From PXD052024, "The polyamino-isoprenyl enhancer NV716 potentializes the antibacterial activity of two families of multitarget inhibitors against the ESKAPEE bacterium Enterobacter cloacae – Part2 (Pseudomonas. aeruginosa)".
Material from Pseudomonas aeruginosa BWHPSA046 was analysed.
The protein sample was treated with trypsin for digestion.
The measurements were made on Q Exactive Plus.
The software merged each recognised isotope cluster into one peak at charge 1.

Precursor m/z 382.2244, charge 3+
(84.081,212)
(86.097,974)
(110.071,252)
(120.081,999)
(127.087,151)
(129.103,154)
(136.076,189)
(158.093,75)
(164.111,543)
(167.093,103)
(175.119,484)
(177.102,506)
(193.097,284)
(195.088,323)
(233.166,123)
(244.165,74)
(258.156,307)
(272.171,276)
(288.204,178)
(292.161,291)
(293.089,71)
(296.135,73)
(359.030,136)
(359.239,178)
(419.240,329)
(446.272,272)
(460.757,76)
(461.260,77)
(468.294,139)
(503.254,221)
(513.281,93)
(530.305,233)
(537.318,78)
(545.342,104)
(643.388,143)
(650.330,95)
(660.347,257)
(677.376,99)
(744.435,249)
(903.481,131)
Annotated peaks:
175.119  y1+
272.171  y2+
419.240  y3+
677.376  y5+
258.156  b2+
468.294  b4+
158.093  y1-NH3+
660.347  y5-NH3+
537.318  b5-H2O+
86.097  immonium L/I
120.081  immonium F
Matches:
- RTPLSK(carb)FPR: 90%
Mods: carbamylation on K6 | Molecular formula: C51H85N17O13 | Matched intensity: 42% | Backbone bonds with an ion: 5 of 8 | Residues the ladder does not order: R1-T2, P3-L4, S5-K6